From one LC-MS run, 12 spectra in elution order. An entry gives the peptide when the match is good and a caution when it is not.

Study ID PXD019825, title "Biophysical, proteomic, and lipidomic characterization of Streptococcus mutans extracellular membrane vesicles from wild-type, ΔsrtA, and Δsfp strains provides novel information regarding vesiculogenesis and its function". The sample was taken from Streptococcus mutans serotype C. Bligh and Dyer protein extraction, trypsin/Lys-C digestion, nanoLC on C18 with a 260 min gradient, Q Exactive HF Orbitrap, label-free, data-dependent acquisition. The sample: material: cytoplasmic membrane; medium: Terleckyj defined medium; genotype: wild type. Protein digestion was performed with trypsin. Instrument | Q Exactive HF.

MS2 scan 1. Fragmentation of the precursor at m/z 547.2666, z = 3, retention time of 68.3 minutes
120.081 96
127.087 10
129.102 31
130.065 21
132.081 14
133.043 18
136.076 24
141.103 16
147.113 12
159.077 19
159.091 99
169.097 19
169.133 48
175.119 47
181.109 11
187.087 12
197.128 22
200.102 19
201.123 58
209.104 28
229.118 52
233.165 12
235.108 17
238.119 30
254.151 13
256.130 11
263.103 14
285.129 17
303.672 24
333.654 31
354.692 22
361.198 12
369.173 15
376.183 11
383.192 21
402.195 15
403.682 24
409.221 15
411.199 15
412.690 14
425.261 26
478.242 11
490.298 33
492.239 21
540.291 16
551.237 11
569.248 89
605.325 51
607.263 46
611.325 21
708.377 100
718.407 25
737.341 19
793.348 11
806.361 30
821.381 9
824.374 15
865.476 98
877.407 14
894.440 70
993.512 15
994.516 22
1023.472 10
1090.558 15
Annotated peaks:
175.12 y1
425.26 y3
540.29 y4
611.33 y5
708.38 y6
354.69 y6 2+
894.44 y8
993.51 y9
1090.56 y10
263.10 b2
877.41 y8-NH3
235.11 a2
254.15 int PVG
383.19 int PVGE
120.08 F immonium
159.09 W immonium
Putative peptide: FDWTPVGEPADIHR (very strong)
Molecular formula: C75H106N20O22 | Calculated mass: 1638.7791 Da | Neutral mass: 1638.778 Da

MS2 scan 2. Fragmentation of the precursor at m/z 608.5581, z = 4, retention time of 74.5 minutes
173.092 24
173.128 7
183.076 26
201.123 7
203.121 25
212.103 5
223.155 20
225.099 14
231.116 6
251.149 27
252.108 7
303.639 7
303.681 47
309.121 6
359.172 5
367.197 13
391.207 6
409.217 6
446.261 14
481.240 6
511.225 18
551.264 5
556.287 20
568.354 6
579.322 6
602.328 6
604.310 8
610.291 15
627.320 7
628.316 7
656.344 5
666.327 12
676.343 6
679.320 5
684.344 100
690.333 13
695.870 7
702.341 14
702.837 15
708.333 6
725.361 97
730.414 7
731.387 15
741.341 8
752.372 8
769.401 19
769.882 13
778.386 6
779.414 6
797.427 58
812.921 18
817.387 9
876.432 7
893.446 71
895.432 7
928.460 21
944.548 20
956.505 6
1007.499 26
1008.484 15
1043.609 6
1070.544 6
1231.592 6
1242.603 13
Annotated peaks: no assignments
Putative peptide: unidentified
Neutral mass: 2430.203 Da
A peptide near this m/z would explain some peaks: HLGTFAGIMVTASHNPAPFNGYK/4 at m/z 608.31, with b2 251.15, y3 367.20, b4 409.22, y4 481.24, b5 556.29, b6 627.32, b7 684.34, y6 725.36, b8 797.43, y8 893.45, y9 1007.50, y11 1231.59

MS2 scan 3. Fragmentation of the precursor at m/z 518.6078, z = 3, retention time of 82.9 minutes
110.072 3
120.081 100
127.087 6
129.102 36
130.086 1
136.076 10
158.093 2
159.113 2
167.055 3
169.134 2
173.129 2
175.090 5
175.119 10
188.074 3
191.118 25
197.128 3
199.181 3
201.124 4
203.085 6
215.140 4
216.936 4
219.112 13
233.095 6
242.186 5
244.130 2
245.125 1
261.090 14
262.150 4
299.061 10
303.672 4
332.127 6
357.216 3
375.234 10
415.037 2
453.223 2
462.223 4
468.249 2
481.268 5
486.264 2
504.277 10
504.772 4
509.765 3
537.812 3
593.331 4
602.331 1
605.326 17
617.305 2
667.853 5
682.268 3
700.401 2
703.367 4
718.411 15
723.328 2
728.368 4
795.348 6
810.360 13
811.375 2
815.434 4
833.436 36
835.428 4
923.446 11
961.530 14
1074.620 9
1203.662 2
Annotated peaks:
175.12 y1
262.15 y2
375.23 y3
504.28 y4
605.33 y5
718.41 y6
833.44 y7
961.53 y8
481.27 y8 2+
1074.62 y9
537.81 y9 2+
1203.66 y10
602.33 y10 2+
667.85 y11 2+
703.37 y12 2+
219.11 b2
158.09 y1-NH3
245.13 y2-NH3
486.26 y4-H2O
244.13 y4-NH3 2+
700.40 y6-H2O
593.33 y10-H2O 2+
191.12 a2
173.13 int LS-CO
175.09 int AM-CO
197.13 int LT-H2O
201.12 int LS
203.09 int AM
215.14 int LT
233.10 int ME-CO
242.19 int LK
261.09 int ME
332.13 int AME
357.22 int LKD
120.08 F immonium
Putative peptide: FAMELKDLTELSR with an M+1 precursor (strong)
Molecular formula: C68H113N17O22S | Calculated mass: 1551.7967 Da | Neutral mass: 1552.802 Da (M+1 peak)

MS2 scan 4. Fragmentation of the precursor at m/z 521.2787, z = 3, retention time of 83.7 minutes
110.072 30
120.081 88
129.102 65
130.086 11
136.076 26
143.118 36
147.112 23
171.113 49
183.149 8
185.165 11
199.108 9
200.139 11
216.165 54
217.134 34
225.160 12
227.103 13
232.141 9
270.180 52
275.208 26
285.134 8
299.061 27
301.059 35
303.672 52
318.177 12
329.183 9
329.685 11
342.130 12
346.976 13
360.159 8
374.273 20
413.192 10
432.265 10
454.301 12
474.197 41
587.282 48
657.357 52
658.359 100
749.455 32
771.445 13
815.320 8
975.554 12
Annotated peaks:
147.11 y1
275.21 y2
374.27 y3
749.46 y6
975.55 y8
587.28 b5
129.10 y1-H2O
130.09 y1-NH3
183.15 a2
342.13 int PED
474.20 int PFDN
120.08 F immonium
Putative peptide: LPFDNPEDLFVKK (strong)
Molecular formula: C74H112N16O21 | Calculated mass: 1560.8188 Da | Neutral mass: 1560.814 Da

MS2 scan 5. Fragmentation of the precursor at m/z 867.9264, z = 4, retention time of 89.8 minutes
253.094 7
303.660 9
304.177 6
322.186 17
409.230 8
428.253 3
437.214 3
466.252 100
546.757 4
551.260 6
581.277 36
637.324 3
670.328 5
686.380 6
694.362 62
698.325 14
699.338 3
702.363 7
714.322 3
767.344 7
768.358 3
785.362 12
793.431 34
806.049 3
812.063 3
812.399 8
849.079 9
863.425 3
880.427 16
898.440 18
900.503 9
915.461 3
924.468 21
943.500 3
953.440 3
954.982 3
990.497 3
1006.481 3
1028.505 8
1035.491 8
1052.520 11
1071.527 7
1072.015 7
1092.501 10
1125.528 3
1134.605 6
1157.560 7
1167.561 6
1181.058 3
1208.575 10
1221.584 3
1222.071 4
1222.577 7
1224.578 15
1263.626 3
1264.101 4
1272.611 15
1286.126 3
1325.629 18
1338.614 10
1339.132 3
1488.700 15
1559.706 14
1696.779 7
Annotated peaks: no assignments
Putative peptide: none found
Neutral mass: 3467.676 Da

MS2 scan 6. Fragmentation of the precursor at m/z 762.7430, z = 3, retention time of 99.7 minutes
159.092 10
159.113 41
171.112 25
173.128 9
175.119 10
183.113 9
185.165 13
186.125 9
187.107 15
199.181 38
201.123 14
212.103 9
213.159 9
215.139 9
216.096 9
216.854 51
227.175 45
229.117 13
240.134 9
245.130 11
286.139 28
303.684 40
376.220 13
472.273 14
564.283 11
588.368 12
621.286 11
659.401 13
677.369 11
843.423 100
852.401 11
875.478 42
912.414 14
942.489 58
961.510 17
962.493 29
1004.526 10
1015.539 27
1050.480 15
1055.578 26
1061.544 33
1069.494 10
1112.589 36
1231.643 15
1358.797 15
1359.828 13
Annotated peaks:
376.22 y4
588.37 y6
659.40 y7
875.48 y9
1061.54 y11
1231.64 y13
843.42 b7
942.49 b8
1055.58 b9
1112.59 b10
201.12 y2-NH3
472.27 y5-NH3
286.14 int GLD
Putative peptide: VRTEIEDVIGLDASEAVLASAK (strong)
Molecular formula: C98H168N26O36 | Calculated mass: 2285.2115 Da | Neutral mass: 2285.207 Da

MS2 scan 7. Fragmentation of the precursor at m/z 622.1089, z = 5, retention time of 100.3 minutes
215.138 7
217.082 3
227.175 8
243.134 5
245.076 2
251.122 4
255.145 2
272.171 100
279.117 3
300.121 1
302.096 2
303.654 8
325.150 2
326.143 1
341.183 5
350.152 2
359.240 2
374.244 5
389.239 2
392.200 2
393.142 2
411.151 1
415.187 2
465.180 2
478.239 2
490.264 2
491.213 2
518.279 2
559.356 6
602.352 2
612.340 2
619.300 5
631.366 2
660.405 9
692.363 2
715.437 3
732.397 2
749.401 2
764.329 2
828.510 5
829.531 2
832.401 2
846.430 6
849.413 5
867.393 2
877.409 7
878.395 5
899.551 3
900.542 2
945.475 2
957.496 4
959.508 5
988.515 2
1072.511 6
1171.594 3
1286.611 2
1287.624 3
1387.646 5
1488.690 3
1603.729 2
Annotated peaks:
272.17 y2
612.34 y5
749.40 y6
227.18 b2
374.24 b3
877.41 b8
832.40 b22 3+
255.15 y2-NH3
1488.69 y26-NH3 2+
1287.62 b23-H2O 2+
849.41 a8
215.14 int EI-CO
217.08 int DT
243.13 int EI
245.08 int ED
251.12 int FM-CO
279.12 int FM
302.10 int DGE
341.18 int PKD
350.15 int FMA
392.20 int IFM
465.18 int FMAD
478.24 int HPKD
Putative peptide: IIFMADGEILEDTTDVDGFFKHPKDPR (weak)
Neutral mass: 3105.508 Da

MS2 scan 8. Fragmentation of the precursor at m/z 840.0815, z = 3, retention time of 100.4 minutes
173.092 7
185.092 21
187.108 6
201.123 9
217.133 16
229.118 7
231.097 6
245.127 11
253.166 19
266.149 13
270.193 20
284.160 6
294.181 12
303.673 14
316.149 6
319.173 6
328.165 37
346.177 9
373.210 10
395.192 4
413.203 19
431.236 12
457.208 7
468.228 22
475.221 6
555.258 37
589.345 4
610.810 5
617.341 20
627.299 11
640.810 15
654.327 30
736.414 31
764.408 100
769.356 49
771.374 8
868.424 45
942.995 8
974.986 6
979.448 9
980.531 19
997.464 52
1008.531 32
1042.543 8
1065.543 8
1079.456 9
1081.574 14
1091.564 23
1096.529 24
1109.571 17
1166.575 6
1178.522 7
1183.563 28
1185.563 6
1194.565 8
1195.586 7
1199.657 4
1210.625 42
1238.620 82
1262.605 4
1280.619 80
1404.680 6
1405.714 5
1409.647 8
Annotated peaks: no assignments
Putative peptide: no peptide assigned
Neutral mass: 2517.223 Da

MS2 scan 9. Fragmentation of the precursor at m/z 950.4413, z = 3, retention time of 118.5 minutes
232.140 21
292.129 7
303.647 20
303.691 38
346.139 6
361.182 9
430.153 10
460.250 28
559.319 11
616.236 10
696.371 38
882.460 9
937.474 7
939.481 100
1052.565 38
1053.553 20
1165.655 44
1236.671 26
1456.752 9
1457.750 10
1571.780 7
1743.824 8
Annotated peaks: no assignments
Putative peptide: no peptide assigned
Neutral mass: 2848.302 Da

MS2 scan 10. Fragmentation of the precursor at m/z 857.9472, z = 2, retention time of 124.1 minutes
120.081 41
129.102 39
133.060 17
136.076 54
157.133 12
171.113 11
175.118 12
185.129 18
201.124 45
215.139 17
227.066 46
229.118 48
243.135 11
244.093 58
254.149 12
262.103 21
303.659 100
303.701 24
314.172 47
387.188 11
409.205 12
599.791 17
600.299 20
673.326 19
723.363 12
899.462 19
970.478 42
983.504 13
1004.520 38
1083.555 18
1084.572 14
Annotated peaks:
133.06 y1
262.10 y2
185.13 b2
314.17 b3
899.46 b9
970.48 b10
1083.56 b11
244.09 y2-H2O
157.13 a2
387.19 int SAVE
Putative peptide: LAELSAQADALLSAVEN (strong)
Molecular formula: C73H123N19O28 | Calculated mass: 1713.8785 Da | Neutral mass: 1713.880 Da

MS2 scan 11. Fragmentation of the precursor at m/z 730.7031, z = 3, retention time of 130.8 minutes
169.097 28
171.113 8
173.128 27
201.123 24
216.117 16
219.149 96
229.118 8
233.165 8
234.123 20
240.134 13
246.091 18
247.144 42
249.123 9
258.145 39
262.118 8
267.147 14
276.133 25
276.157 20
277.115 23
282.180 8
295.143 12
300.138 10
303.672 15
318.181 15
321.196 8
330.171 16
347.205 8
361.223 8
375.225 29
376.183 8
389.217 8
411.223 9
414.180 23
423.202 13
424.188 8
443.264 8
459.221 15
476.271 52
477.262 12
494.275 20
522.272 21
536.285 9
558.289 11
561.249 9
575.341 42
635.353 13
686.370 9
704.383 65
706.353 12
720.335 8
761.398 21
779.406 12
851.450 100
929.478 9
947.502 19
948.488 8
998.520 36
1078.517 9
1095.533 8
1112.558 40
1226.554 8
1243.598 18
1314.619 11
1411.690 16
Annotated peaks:
276.16 y2
375.23 y3
476.27 y4
575.34 y5
704.38 y6
851.45 y7
998.52 y8
1112.56 y9
1243.60 y10
1411.69 y12
706.35 y12 2+
247.14 b2
318.18 b3
522.27 b5
635.35 b6
779.41 b8
947.50 b10
258.15 y2-H2O
686.37 y6-H2O
1095.53 y9-NH3
761.40 b8-H2O
929.48 b10-H2O
219.15 a2
494.28 a5
169.10 int PA
171.11 int VA
173.13 int VT-CO
201.12 int VT
229.12 int EV
234.12 int NF-CO
246.09 int MN
262.12 int NF
267.15 int FF-CO
276.13 int AGF
295.14 int FF
300.14 int PAM
389.22 int AGFI
414.18 int PAMN
424.19 int FFE
561.25 int PAMNF
Putative peptide: FVAGFIGSPAMNFFEVTVEK (very strong)
Molecular formula: C104H152N22O28S | Calculated mass: 2189.0867 Da | Neutral mass: 2189.087 Da

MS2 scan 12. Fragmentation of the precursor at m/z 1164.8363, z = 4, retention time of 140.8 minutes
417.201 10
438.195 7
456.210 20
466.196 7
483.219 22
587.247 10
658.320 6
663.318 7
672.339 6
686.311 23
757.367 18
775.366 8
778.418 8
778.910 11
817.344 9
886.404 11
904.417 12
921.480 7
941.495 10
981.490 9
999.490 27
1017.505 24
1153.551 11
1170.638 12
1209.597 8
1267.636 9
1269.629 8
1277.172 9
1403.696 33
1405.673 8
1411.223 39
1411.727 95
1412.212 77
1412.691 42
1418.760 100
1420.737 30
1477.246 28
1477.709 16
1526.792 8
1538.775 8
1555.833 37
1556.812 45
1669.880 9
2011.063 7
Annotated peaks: no assignments
Putative peptide: no confident match
Neutral mass: 4655.316 Da